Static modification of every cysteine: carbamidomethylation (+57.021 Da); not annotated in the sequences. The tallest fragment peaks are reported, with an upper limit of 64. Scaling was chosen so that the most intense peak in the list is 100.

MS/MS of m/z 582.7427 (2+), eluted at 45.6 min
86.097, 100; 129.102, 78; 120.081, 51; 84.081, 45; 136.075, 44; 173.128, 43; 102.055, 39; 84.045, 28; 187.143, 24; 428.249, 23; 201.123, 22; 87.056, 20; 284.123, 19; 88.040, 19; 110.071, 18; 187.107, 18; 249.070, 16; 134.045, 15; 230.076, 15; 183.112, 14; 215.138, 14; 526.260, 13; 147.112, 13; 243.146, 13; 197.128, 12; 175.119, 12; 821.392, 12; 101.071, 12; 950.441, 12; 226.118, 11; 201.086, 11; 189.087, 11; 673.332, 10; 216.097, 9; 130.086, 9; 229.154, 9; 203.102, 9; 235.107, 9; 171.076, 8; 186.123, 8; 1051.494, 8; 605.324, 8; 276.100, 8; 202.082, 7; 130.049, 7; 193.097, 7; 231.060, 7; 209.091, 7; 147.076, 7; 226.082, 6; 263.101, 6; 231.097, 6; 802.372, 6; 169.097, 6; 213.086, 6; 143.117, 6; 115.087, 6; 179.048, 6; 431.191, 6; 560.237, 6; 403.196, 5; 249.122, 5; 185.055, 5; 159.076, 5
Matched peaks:
134.045 y1 +D
249.070 y2 +D
243.146 b2 +KN
526.260 b5 +PAD
673.332 b6 +F
802.372 b7 +E
231.060 y2-H2O
226.118 b2-NH3
84.045 imm(E-H2O)
84.081 imm(K-NH3)
87.056 imm(N)
88.040 imm(D)
102.055 imm(E)
120.081 imm(F)
Sequence: KNPADFENDD 0.90
Formula: C48H69N13O21
Cleavages seen: 6 of 9
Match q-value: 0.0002
Organism: Danio rerio

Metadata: The sample material stems from Danio rerio. The sample: material: whole larvae; time: 6 days post fertilization. Protein cleavage by trypsin. Instrument: Q Exactive.